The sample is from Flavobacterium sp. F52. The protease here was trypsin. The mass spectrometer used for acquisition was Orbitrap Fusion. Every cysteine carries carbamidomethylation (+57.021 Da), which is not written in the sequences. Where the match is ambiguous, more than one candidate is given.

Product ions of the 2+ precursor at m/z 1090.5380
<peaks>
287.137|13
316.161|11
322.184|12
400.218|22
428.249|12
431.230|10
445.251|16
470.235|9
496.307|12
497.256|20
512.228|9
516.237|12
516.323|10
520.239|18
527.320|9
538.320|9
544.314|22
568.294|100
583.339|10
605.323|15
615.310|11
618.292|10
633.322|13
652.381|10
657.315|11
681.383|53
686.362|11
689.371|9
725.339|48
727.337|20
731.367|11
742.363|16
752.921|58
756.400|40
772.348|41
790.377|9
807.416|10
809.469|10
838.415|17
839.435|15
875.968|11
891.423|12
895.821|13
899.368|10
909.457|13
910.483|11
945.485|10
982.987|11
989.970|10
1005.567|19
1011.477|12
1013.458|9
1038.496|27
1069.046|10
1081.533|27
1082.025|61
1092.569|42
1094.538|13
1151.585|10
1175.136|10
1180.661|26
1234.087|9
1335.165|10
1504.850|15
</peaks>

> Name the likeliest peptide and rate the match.
* QSAIEQDGSIIEALSNAMFR	99%

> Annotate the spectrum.
1082.025 precursor-NH3(2+)
725.339 y6
772.348 b7
1081.533 precursor-H2O(2+)
1038.496 y9
400.218 b4
838.415 y7
287.137 b3
909.457 y8
322.184 y2
1011.477 b10-H2O
982.987 y18(2+)
657.315 b6
899.368 b9-NH3
1151.585 y10
512.228 b5-NH3